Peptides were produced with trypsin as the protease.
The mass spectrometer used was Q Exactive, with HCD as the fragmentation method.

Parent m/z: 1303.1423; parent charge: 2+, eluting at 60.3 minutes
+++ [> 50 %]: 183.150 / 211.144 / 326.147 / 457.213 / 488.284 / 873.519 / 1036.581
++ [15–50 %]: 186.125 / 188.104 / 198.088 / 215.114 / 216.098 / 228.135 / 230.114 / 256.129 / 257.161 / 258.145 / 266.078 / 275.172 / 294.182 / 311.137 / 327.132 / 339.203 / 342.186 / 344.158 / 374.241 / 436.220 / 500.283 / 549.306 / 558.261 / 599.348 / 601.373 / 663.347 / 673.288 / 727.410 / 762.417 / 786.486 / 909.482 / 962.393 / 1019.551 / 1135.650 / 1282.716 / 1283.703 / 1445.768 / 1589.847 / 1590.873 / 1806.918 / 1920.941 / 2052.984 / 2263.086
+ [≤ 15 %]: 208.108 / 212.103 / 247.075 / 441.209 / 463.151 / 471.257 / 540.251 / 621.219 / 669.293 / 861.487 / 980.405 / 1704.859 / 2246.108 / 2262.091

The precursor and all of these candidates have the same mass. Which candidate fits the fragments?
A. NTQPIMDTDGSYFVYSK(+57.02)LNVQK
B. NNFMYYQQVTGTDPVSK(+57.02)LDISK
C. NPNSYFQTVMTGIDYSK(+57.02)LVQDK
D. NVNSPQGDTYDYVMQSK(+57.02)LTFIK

Option A: NTQPIMDTDGSYFVYSK(+57.02)LNVQK.

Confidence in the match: fairly confident, 90%
Fragment assignments:
183.150	internal PI-28
1036.581	y8
457.213	internal PIMD
211.144	internal PI
873.519	y7
326.147	b3-18
488.284	y4
1135.650	y9
198.088	b2-18
344.158	b3
216.098	b2
601.373	y5
1282.716	y10
673.288	internal PIMDTD
786.486	y6
258.145	y2-17
1589.847	y13
342.186	internal PIM
339.203	internal QPI
188.104	a2
311.137	internal YF
275.172	y2
1920.941	y16
327.132	b3-17
228.135	internal LN
436.220	internal YSK(+57.02)
558.261	internal PIMDT
500.283	internal SK(+57.02)LN
257.161	y2-18
374.241	y3
549.306	internal YSK(+57.02)L
230.114	internal TQ
1019.551	y8-17
463.151	internal MDTD
441.209	b4
247.075	internal MD
1704.859	y14
212.103	internal TQ-18
471.257	y4-17